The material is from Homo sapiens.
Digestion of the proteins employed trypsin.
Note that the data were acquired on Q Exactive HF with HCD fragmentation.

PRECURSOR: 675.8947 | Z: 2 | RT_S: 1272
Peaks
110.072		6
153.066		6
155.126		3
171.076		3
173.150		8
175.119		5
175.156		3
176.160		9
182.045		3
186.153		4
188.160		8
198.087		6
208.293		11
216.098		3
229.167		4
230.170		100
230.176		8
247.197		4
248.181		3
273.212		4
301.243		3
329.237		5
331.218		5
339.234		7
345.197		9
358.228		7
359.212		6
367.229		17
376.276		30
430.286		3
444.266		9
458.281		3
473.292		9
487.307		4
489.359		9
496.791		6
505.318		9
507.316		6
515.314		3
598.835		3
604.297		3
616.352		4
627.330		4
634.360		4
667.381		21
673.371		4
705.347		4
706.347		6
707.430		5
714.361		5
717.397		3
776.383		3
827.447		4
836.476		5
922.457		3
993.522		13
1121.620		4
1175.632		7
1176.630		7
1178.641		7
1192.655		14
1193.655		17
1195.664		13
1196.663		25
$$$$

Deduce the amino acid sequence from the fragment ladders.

The neutral mass calculated from the precursor m/z 675.8947 and charge 2+ is 1349.775 Da.

y series, C-terminal residue first, counted from water plus a proton (19.018):
y1 376.276: +357.258 = K(+229.16)
y2 507.316: +131.040 = M
y4 707.430: +200.114 = a gap, perhaps L/I + S, or T + V
y5 836.476: +129.046 = E
How far from the last y ion to MH+? 514.31 = a gap, perhaps E + R, or V + W, after taking off the terminal +229.16

b ladder (N-terminus first), start = proton (1.007):
b1 359.212: +358.205 = E with the terminal +229.16
b2 515.314: +156.102 = R

Combined: [+229.1629]-ERE{200.114}MK[+229.1629]. These steps give only the mass of each gap.

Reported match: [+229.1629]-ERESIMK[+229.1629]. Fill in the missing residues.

200.114: SI, 200.116 by calculation
The whole peptide comes to 1349.774 Da, against 1349.775 measured.

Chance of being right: 95%
Peaks accounted for:
ion	m/z
tag ion	230.170
a(1)	331.218
b(1)	359.212
y(1)	376.276
y(6)^2	496.791
y(2)	507.316
b(2)	515.314
b(3)-17	627.330
precursor-17^2	667.381
y(4)	707.430
b(4)-17	714.361
b(5)-17	827.447
y(5)	836.476